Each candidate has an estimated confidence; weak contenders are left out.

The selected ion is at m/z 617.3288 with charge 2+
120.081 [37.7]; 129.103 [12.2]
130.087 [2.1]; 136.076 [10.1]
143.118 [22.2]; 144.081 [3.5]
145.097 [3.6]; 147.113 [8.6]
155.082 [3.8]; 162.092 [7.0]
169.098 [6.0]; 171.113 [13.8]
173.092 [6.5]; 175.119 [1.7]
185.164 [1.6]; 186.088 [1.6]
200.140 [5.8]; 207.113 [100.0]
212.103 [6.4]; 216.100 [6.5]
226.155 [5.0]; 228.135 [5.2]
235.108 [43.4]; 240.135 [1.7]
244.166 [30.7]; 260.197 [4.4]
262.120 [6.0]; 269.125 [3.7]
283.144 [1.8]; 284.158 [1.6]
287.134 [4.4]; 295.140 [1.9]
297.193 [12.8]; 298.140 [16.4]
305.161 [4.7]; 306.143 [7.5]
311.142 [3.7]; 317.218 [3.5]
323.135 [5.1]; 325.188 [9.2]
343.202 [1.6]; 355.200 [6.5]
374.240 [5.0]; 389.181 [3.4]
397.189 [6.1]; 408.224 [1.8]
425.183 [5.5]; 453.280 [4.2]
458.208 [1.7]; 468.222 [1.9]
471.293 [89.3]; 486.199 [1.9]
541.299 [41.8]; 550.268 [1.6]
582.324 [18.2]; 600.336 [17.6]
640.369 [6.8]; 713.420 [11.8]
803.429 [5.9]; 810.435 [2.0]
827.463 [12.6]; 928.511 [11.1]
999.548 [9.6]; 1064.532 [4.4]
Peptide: SFATNIEPGGLK
How sure: 99%
Calculated monoisotopic mass: 1232.6401 Da
Backbone bonds with an ion: 10 of 11
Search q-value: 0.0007
Explained peaks:
  120.081 F immonium
  129.103 y1-H2O
  130.087 y1-NH3
  143.118 GL-CO internal
  145.097 AT-CO internal
  147.113 y1
  155.082 PG internal
  171.113 GL internal
  173.092 AT internal
  200.140 NI-CO internal
  207.113 a2
  212.103 PGG internal
  216.100 TN internal
  228.135 NI internal
  235.108 b2
  260.197 y2
  269.125 ATN-H2O internal
  287.134 ATN internal
  306.143 b3
  317.218 y3
  325.188 PGGL internal
  374.240 y4
  389.181 b4-H2O
  471.293 y5
  582.324 y6-H2O
  600.336 y6
  713.420 y7
  810.435 y8-NH3
  827.463 y8
  928.511 y9
  999.548 y10

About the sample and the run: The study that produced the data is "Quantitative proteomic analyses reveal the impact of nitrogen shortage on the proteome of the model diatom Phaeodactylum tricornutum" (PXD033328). The origin of the sample is Phaeodactylum tricornutum. Recorded for this sample: strain: Pt1 CCMP2561; material: cells; time: 7 days. The proteins had been digested by trypsin. Precursors were fragmented using HCD; instrument: Q Exactive HF.